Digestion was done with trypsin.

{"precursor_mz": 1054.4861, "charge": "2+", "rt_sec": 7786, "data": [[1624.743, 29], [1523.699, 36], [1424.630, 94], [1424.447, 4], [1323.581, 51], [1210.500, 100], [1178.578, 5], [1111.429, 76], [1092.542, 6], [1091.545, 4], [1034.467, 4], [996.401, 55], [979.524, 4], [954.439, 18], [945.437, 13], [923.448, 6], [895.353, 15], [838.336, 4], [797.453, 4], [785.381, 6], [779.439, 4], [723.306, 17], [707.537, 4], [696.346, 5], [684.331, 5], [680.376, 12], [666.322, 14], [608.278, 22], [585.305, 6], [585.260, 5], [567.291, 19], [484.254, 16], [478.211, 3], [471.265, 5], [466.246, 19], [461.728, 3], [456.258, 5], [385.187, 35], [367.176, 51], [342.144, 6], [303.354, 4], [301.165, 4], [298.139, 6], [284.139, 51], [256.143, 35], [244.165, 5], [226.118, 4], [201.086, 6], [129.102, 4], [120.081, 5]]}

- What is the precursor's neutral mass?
  Taking the proton mass 1.00728 off the m/z and then multiplying by 2 gives 2106.958 Da.

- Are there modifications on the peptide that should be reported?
  Nope.

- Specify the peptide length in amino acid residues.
  It contains 20 residues.

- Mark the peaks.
  1210.500 y(12), 1424.630 y(14), 1111.429 y(11), 996.401 y(10), 284.139 internal PW, 367.176 internal PWT-H2O, 1323.581 y(13), 1523.699 y(15), 256.143 internal PW-CO, 385.187 internal PWT, 1624.743 y(16), 608.278 y(6), 954.439 y(18)^2+, 723.306 y(7), 484.254 internal PWTV, 895.353 y(9), 666.322 b(6)-H2O, 945.437 y(18)-H2O^2+, 298.139 b(3), 785.381 b(7), 585.305 internal PWTVT, 201.086 b(2), 585.260 b(5), 684.331 b(6), 838.336 y(8), 979.524 b(9)-H2O

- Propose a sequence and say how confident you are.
  AEPWTVTLVDTGDDSMTGGR (prob. 99%)